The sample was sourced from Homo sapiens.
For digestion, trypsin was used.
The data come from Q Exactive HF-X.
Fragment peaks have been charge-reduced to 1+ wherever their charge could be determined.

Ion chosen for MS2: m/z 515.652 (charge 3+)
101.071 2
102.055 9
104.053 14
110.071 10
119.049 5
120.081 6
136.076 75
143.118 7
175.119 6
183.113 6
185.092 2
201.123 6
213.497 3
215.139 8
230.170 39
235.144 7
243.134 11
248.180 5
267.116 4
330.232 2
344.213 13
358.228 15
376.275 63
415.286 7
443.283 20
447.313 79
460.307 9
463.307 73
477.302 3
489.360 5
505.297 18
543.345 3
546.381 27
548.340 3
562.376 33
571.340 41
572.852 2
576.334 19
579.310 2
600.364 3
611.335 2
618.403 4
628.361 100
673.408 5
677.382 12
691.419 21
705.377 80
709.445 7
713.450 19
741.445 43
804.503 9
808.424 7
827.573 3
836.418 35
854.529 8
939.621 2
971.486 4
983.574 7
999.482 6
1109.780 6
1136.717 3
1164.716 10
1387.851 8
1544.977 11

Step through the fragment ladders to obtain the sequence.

Precursor m/z 515.652 at 3+ works out to 1543.934 Da neutral mass.

y series | from C-terminus | start H2O + H+ (19.018):
y1 376.275: +357.257 = K(+229.16)
y2 463.307: +87.032 = S
y3 562.376: +99.069 = V
y4 691.419: +129.043 = E
y5 804.503: +113.084 = L/I
From the end of the y ladder to the whole peptide (MH+): 740.44 = a stretch of undetermined residues

b series, read from the N-terminus, beginning at a proton (1.007):
b1 344.213: +343.206 = N with the terminal +229.16
b2 443.283: +99.070 = V
b3 571.340: +128.057 = Q
b4 628.361: +57.021 = G
b5 741.445: +113.084 = L/I
b6 854.529: +113.084 = L/I
b7 983.574: +129.045 = E
What remains between the final b ion and the whole peptide (MH+, less water)? 543.36 = a gap (could be K(+229.16) + W, in either order)

This spectrum was matched to [TMT6plex]-NVQGILEVSK[TMT6plex], which has a computed mass of 1543.934 Da. These steps cannot tell L from I.

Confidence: 99%
Peaks accounted for: 101.07 (Q immonium), 102.06 (E immonium), 215.14 (internal LE-CO), 230.17 (cleaved tag), 243.13 (internal LE), 344.21 (b1), 376.28 (y1), 415.29 (a2), 443.28 (b2), 463.31 (y2), 543.35 (a3), 562.38 (y3), 571.34 (b3), 600.36 (a4), 611.34 (b4-NH3), 628.36 (b4), 673.41 (y4-H2O), 691.42 (y4), 713.45 (a5), 741.45 (b5), 804.50 (y5), 854.53 (b6), 983.57 (b7)